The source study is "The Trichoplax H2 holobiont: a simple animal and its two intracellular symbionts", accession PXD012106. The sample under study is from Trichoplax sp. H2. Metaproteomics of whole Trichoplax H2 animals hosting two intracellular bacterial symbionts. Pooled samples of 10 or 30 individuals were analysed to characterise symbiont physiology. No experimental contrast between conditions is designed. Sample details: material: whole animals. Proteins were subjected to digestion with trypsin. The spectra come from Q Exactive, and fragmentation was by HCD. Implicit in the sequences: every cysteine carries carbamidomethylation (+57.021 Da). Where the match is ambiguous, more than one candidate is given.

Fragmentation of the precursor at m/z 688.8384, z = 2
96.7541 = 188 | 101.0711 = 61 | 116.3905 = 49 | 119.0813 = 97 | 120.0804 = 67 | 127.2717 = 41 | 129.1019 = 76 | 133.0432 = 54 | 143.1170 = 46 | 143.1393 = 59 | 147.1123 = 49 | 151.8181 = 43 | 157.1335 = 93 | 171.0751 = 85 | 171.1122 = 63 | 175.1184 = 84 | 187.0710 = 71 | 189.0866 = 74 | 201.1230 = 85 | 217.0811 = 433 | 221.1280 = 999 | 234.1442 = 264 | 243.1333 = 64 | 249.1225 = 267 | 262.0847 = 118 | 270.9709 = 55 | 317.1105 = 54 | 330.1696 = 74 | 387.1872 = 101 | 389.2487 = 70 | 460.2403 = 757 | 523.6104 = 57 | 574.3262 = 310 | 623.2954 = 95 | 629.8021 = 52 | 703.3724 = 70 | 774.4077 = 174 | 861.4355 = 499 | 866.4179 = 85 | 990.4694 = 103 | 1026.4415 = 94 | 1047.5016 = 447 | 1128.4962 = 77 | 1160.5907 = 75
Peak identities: {"y1 +R": 175.1184, "y3 +TL": 389.2487, "y5 +GQ": 574.3262, "y6 +E": 703.3724, "y7 +A": 774.4077, "y8 +S": 861.4355, "y9 +E": 990.4694, "y10 +G": 1047.5016, "y11 +L": 1160.5907, "b2 +TD": 217.0811, "b3 +L": 330.1696, "b4 +G": 387.1872, "y12-NH3^2+": 629.8021, "a2": 189.0866, "imm. Q": 101.0711}
Proposed peptide: TDLGESAEGQTLR [0.99]
Elemental formula: C55H93N17O24; Calculated monoisotopic mass: 1375.6579 Da; Error: +3.1 ppm; Share of listed intensity explained: 39%; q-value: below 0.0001; From protein: ODAD1 central coiled coil region domain-containing protein (TRIADDRAFT_53420, B3RP65); Location: 135-147; Measured neutral mass: 1375.662 Da; Order not shown by the fragments: T1-D2, G9-Q10, T11-L12